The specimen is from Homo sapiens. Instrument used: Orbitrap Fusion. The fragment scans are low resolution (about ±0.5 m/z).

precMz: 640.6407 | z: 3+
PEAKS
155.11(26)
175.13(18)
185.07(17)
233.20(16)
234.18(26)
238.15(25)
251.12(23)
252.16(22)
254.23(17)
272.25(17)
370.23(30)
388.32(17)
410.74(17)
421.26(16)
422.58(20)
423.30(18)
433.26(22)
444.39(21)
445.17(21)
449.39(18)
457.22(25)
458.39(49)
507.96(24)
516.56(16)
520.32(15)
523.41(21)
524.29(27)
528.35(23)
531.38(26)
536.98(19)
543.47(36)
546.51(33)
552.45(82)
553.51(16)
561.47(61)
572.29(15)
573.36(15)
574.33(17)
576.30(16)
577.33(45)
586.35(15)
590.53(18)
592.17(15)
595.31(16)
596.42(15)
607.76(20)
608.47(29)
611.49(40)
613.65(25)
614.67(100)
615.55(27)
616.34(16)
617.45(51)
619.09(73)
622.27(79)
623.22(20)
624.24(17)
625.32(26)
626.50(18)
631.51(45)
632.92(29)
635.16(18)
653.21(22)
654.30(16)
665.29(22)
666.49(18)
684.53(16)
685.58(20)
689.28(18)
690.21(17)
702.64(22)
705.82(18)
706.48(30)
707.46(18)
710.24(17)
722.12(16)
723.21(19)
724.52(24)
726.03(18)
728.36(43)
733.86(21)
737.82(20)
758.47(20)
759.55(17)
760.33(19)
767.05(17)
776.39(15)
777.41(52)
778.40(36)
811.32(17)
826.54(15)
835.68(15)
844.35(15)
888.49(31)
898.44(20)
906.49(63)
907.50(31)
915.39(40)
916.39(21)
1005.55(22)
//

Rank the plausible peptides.
NK[Label:13C(6)15N(2)]HPDEDAVEAEGHEVK[Label:13C(6)15N(2)], 99%

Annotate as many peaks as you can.
155.11 y1
233.20 b2-H2O
251.12 b2
254.23 y2
370.23 b3-H2O
388.32 b3
458.39 b8^2+
507.96 b9^2+
520.32 y4
572.29 b10^2+ or a5
577.33 y5
607.76 b11^2+
706.48 y6
767.05 y14^2+
777.41 y7
835.68 y15^2+
844.35 b7
906.49 y8
907.50 y8 isotope
915.39 b8
916.39 b8 isotope
1005.55 y9

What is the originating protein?
Serine/threonine-protein phosphatase 4 regulatory subunit 2 (PPP4R2, Q9NY27), residues 230 to 246.